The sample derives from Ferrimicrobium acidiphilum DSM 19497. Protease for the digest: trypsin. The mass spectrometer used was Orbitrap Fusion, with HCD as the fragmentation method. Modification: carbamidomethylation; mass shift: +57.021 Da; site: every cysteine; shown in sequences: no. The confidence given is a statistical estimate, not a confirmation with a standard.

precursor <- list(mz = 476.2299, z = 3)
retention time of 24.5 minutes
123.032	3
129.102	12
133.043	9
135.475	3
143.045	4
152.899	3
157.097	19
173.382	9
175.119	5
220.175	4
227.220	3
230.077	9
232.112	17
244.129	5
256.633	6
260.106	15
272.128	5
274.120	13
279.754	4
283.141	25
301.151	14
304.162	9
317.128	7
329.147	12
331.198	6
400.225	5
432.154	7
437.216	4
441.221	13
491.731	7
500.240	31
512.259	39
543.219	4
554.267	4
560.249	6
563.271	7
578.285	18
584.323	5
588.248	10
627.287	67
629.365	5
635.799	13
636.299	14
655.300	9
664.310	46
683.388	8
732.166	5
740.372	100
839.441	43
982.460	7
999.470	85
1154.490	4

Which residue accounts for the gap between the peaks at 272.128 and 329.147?
The difference is 57.019, which corresponds to glycine (G), residue mass 57.021.

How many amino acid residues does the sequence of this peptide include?
13 amino acid residues.

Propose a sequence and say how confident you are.
VGDGVCVLDAHER
Confidence: 0.99

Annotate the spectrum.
{"740.372": "y6", "999.470": "y8", "627.287": "y5", "664.310": "y12²⁺", "839.441": "y7", "512.259": "y4", "500.240": "y8²⁺", "157.097": "b2", "578.285": "y10²⁺", "232.112": "VC-CO internal", "260.106": "VC internal", "636.299": "y11²⁺ M+1", "301.151": "a4", "441.221": "y3", "635.799": "y11²⁺", "329.147": "b4", "129.102": "a2", "588.248": "b6", "655.300": "y12-H2O²⁺", "230.077": "GDG internal", "133.043": "immonium C(cam)", "304.162": "y2", "432.154": "DGVC internal", "317.128": "GVC internal", "491.731": "y8-NH3²⁺", "256.633": "y4²⁺", "560.249": "a6", "244.129": "a3", "175.119": "y1", "272.128": "b3", "437.216": "LDAH internal"}

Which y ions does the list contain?
y1, y2, y3, y4, y5, y6, y7, y8, y10, y11 and y12.

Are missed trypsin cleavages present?
No missed cleavages.

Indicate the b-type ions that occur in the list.
b2, b3, b4 and b6.